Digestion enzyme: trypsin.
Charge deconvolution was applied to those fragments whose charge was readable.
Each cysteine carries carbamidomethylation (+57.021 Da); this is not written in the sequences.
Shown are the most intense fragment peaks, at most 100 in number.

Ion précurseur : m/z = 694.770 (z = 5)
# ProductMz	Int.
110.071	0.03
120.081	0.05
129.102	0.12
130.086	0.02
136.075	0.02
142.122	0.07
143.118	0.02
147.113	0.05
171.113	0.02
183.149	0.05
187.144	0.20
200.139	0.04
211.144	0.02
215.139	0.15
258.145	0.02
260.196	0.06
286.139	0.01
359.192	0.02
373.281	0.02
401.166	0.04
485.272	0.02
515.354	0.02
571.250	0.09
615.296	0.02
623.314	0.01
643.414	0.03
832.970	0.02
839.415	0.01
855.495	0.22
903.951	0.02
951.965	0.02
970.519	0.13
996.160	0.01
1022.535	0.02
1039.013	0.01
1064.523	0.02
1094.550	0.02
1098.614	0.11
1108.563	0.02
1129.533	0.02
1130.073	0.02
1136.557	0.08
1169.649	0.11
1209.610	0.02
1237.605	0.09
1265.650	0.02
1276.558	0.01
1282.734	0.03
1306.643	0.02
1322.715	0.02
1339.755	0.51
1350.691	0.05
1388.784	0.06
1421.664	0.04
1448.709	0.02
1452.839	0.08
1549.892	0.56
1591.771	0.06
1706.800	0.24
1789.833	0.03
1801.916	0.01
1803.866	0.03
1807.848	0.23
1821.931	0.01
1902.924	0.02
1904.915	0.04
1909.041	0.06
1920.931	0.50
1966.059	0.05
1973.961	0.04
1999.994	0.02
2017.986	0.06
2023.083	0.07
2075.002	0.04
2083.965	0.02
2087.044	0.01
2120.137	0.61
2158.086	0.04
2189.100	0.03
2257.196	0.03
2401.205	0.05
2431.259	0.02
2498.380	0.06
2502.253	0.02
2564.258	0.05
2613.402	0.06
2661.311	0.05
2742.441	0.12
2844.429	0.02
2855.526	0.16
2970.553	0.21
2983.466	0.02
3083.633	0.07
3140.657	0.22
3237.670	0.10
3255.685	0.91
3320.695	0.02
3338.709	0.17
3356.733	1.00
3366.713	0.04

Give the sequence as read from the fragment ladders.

Precursor at m/z 694.770 and 5+, hence neutral mass 3468.814 Da.

The y ions, taken from the C-terminus, build up from water plus a proton (19.018):
y1 147.113: +128.095 = K
y2 260.196: +113.083 = L/I
y3 373.281: +113.085 = L/I
y5 515.354: +142.073 = perhaps A + A
y6 643.414: +128.060 = Q
y8 855.495: +212.081 = a gap that could be D + P
y9 970.519: +115.024 = D
y10 1098.614: +128.095 = K
y11 1169.649: +71.035 = A
y12 1282.734: +113.085 = L/I
y13 1339.755: +57.021 = G
y14 1452.839: +113.084 = L/I
y15 1549.892: +97.053 = P
y ion 1909.041: +359.149 = a gap that this step does not resolve
y ion 1966.059: +57.018 = G
y ion 2023.083: +57.024 = G
y ion 2120.137: +97.054 = P
y ion 2257.196: +137.059 = H
y ion 2498.380: +241.184 = a gap that could be K + L/I
y ion 2613.402: +115.022 = D
y ion 2742.441: +129.039 = E
y ion 2855.526: +113.085 = L/I
y ion 2970.553: +115.027 = D
y ion 3083.633: +113.080 = L/I
y ion 3140.657: +57.024 = G
y ion 3255.685: +115.028 = perhaps D
y ion 3356.733: +101.048 = T
Gap from the last y ion to MH+: 113.09 = L/I

The b series goes from the N-terminus, and its starting value is a proton (1.007):
b2 215.139: +214.132 = a gap that could be L/I + T
b ion 615.296: +400.157 = a gap that this step does not resolve
b ion 1350.691: +735.395 = a gap that this step does not resolve
b ion 1920.931: +570.240 = a gap that this step does not resolve
b ion 2017.986: +97.055 = P

That gives LT{115.028}GLDLED{241.184}HPGG{359.149}PLGLAKD{212.081}Q{142.073}LLK; these steps do not settle the rest. Leu and Ile weigh the same, so both are written L.

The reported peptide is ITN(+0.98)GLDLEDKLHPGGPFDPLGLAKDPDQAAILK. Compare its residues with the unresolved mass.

The gap of 115.028 is N(+0.98), calculated 115.027.
The gap of 241.184 is KL, calculated 241.179.
The gap of 359.149 is PFD, calculated 359.148.
The gap of 212.081 is PD, calculated 212.080.
The gap of 142.073 is AA, calculated 142.074.
Peptide mass: 3468.814 Da (calculated).

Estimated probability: 0.95
Fragment annotation: {"110.071": "imm. H", "120.081": "imm. F", "129.102": "y1-H2O", "130.086": "y1-NH3", "143.118": "internal GL-CO", "147.113": "y1", "171.113": "internal GL", "183.149": "internal PL-CO", "187.144": "y3++", "200.139": "internal AK", "211.144": "internal PL", "215.139": "b2", "260.196": "y2", "286.139": "internal N(+0.98)GL", "373.281": "y3", "401.166": "internal N(+0.98)GLD", "515.354": "y5", "571.250": "internal PGGPFD", "615.296": "b6", "643.414": "y6", "832.970": "y16++", "839.415": "b8-H2O", "855.495": "y8", "951.965": "b18-H2O++", "970.519": "y9", "1094.550": "b21++", "1098.614": "y10", "1169.649": "y11", "1282.734": "y12", "1339.755": "y13", "1350.691": "b12", "1452.839": "y14", "1549.892": "y15", "1902.924": "b18-H2O", "1909.041": "y18", "1920.931": "b18", "1966.059": "y19", "2017.986": "b19", "2023.083": "y20", "2120.137": "y21", "2257.196": "y22", "2498.380": "y24", "2613.402": "y25", "2742.441": "y26", "2855.526": "y27", "2970.553": "y28", "3083.633": "y29", "3140.657": "y30", "3237.670": "y31-H2O", "3255.685": "y31", "3338.709": "y32-H2O", "3356.733": "y32"}